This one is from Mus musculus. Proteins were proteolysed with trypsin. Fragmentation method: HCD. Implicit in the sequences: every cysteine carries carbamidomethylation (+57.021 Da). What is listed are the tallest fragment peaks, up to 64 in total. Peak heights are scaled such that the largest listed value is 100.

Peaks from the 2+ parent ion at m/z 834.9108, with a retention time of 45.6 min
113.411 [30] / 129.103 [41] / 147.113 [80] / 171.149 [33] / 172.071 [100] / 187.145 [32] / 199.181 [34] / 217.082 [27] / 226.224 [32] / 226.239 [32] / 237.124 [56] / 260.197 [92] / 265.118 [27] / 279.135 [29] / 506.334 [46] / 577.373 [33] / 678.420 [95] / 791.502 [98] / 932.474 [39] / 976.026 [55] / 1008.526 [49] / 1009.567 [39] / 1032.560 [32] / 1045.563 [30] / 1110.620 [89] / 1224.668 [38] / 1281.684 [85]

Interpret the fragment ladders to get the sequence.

Since the precursor at m/z 834.9108 has charge 2+, its neutral mass is 1667.807 Da.

y series | from C-terminus | start H2O + H+ (19.018):
y1 147.113: +128.095 = K
y2 260.197: +113.084 = L/I
y4 506.334: +246.137 = tentatively F + V, order unknown
y5 577.373: +71.039 = A
y6 678.420: +101.047 = T
y7 791.502: +113.082 = L/I
y ion 1009.567: +218.065 = tentatively A + M(+15.99), or M + S, order unknown
y ion 1110.620: +101.053 = T
y ion 1224.668: +114.048 = N
y ion 1281.684: +57.016 = G
Spacing between the final y ion and MH+: 387.13 = a stretch that the mass alone does not identify

So far the sequence reads [387.13 Da]GNT[218.065 Da]LTA[246.137 Da]LK, with masses in place of the unread parts. L is written for L/I.

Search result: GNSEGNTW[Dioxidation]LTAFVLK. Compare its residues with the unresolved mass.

387.13: GNSE, 387.139 by calculation
218.065: W[Dioxidation], 218.069 by calculation
246.137: FV, 246.137 by calculation
Peptide mass: 1667.815 Da (calculated).

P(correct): 0.90
Fragment annotation:
147.11 y1 +K
260.20 y2 +L
506.33 y4 +FV
577.37 y5 +A
678.42 y6 +T
791.50 y7 +L
1009.57 y8 +W[Dioxidation]
1110.62 y9 +T
1224.67 y10 +N
1281.68 y11 +G
172.07 b2 +GN
129.10 y1-H2O
217.08 int. SE